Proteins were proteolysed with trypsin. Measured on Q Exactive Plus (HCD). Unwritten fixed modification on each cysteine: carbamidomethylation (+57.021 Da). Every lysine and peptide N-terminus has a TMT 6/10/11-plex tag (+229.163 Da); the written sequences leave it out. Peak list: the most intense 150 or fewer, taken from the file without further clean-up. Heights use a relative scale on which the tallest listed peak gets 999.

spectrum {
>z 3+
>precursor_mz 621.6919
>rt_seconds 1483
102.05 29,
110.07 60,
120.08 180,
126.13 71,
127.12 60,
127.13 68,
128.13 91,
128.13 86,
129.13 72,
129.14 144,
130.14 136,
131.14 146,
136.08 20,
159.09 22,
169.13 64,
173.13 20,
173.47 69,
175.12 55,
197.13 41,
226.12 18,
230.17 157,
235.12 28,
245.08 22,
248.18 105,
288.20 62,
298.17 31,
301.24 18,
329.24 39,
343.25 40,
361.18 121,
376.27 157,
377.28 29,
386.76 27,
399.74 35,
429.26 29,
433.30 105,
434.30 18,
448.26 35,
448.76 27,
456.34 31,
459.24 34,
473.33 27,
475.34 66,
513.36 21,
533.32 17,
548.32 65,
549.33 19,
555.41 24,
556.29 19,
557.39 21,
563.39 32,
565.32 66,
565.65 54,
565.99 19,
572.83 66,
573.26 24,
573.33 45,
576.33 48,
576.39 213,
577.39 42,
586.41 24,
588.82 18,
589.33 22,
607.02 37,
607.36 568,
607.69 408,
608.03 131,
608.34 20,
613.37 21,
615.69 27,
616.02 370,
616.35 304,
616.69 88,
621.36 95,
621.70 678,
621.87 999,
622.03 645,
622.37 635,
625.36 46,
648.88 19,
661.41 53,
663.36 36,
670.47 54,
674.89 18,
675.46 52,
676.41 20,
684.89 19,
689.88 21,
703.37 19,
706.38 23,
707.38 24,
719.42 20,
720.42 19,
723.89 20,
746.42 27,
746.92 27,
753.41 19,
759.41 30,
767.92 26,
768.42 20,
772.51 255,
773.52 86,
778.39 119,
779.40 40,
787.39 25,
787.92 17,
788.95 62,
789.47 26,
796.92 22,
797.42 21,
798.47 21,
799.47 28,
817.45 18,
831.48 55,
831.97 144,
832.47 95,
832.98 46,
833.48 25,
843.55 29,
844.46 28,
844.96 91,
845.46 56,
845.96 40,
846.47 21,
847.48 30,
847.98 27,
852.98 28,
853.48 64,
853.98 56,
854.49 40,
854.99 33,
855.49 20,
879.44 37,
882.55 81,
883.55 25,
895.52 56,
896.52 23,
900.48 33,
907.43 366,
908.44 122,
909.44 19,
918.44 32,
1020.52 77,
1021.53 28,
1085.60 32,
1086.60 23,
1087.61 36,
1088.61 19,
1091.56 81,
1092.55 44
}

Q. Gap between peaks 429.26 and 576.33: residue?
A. They sit 147.07 apart, and that matches phenylalanine (F) (residue mass 147.07).

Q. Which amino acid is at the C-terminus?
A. Lysine, written K.

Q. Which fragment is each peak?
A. 376.27 (y1 +K), 475.34 (y2 +V), 576.39 (y3 +T), 675.46 (y4 +V), 772.51 (y5 +P), 386.76 (y5++), 843.55 (y6 +A), 429.26 (b3 +AGA), 576.33 (b4 +F), 663.36 (b5 +S), 778.39 (b6 +D), 907.43 (b7 +E), 1020.52 (b8 +I), 1091.56 (b9 +A), 879.44 (a7), 615.69 (parent-H2O+++), 616.02 (parent-NH3+++), 621.70 (parent+++), 298.17 (int PVT), 102.05 (immonium E), 120.08 (immonium F), 230.17 (cleaved tag), 126.13 (reporter ion), 127.12 (reporter ion), 127.13 (reporter ion), 128.13 (reporter ion), 128.13 (reporter ion), 129.13 (reporter ion), 129.14 (reporter ion), 130.14 (reporter ion), 131.14 (reporter ion), 377.28 (y1 13C), 577.39 (y3 13C), 616.35 (parent-NH3+++ 13C), 616.69 (parent-NH3+++ 13C2), 622.03 (parent+++ 13C), 622.37 (parent+++ 13C2), 773.52 (y5 13C), 779.40 (b6 13C), 908.44 (b7 13C), 909.44 (b7 13C2), 1021.53 (b8 13C), 1092.55 (b9 13C)

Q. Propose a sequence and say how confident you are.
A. AGAFSDEIAPVTVK, confident

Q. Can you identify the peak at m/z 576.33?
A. Ion b4 is the peak at m/z 576.33: the first 4 residues (AGAF), charge 1+.

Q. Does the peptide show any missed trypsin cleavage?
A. No missed sites.

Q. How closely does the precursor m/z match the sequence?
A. The error is -0.9 ppm, given a calculated m/z of 621.6924.

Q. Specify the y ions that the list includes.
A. y1, y2, y3, y4, y5 and y6.